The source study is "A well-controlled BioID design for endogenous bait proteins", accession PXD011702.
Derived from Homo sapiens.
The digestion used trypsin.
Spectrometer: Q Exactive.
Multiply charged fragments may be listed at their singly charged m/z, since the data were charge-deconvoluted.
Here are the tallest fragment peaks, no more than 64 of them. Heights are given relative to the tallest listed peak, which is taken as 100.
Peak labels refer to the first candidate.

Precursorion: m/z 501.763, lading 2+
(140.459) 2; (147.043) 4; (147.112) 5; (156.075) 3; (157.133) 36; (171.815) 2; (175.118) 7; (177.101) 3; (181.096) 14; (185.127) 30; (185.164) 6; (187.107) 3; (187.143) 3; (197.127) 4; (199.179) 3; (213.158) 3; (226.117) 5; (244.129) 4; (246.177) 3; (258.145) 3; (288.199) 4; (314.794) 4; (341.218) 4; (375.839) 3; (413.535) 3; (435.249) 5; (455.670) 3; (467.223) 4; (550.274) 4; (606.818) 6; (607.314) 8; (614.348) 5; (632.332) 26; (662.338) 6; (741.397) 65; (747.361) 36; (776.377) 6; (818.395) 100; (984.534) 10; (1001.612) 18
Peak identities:
mz,ion
157.13,a2
175.12,y1
185.13,b2
288.20,y2
632.33,y5
747.36,y6
818.40,y7
Best hit: ALADTENLR [likely]